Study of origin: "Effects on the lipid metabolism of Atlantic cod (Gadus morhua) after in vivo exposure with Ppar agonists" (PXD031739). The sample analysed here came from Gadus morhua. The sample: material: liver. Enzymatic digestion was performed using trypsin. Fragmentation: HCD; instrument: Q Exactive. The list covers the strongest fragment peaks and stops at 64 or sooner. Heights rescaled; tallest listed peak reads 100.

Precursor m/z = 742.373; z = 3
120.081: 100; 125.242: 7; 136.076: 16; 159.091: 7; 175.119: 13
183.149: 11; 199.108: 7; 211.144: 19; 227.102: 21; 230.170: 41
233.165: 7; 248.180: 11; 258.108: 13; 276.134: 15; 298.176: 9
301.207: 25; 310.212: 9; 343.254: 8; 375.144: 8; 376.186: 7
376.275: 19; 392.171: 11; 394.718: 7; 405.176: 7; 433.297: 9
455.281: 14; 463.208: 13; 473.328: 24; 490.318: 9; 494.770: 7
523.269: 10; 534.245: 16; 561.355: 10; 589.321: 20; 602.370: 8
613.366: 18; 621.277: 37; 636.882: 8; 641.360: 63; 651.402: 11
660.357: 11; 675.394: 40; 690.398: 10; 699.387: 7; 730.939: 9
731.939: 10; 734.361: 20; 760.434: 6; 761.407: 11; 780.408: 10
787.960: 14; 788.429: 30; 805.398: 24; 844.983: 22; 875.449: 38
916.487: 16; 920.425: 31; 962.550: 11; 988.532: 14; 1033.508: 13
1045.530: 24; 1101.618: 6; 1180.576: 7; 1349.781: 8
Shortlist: {"[+229.1629]-APGWFQEFLDALSAAGC[+57.0215]R": "confident"}
Molecular formula: C98[13C]4H150N25[15N]O28S
Monoisotopic mass: 2224.0938 Da
Share of listed intensity explained: 54%
Bond coverage: 15 of 17
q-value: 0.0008
Source protein: RNA helicase (ifih1, A0A8C5AGB0)
Residues: 69-86
Protein's organism: Gadus morhua
Interpreted peaks: imm(F) at 120.081, b4 at 641.360, tag ion at 230.170, y6 at 621.277, y9 at 920.425, b5 at 788.429, b1 at 301.207, b7 at 1045.530, y8 at 805.398, y7 at 734.361, a4 at 613.366, b6 at 916.487, y5 at 534.245, int. FQ at 276.134, b3 at 455.281, int. QE at 258.108, y4 at 463.208, y1 at 175.119, y10 at 1033.508, y3 at 392.171, y3-NH3 at 375.144, imm(W) at 159.091, int. FQE at 405.176, int. FLD at 376.186, y11 at 1180.576, a5 at 760.434